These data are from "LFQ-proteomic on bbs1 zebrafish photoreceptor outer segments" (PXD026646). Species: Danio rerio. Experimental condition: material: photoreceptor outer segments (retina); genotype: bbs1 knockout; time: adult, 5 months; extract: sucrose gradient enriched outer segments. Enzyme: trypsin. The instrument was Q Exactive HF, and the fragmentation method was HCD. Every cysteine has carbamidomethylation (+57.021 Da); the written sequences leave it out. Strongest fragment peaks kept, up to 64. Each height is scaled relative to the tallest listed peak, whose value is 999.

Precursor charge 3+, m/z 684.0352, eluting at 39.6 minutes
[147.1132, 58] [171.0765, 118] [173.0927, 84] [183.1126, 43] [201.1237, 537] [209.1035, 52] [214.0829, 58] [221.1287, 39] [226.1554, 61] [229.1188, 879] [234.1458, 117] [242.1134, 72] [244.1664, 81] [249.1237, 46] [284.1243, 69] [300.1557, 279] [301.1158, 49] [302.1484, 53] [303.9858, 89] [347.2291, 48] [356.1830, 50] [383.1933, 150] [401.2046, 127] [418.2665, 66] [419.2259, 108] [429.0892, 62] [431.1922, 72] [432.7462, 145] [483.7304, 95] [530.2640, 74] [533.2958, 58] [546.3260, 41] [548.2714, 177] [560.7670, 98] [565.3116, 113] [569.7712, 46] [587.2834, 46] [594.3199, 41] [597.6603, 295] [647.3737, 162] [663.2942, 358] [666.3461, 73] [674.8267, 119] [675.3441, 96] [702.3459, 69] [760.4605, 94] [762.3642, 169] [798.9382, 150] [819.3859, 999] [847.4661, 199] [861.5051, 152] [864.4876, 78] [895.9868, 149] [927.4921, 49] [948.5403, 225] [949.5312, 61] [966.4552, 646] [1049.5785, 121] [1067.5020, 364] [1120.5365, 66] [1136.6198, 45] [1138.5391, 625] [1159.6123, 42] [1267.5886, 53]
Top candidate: STAPPPPSPEPKPPVTPEPK
P(correct): 0.85
Close rivals: n/a
Modifications: none | Precursor mass error: +2.7 ppm | Explained intensity: 15% | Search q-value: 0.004 | Protein: Si:dkeyp-77h1.4 (si:dkeyp-77h1.4, A0ACD6B6G4) | Observed mass: 2049.084 Da | Order taken from the database: S1-A3, P6-K12, P13-E18
Annotated peaks: 597.66 y17+++, 847.47 y16++, 798.94 y15++, 895.99 y17++, 432.75 y8++, 171.08 b2-H2O, 244.17 y2, 864.49 y8, 242.11 b3-H2O, 226.16 y2-H2O, 147.11 y1, 356.18 y3-NH3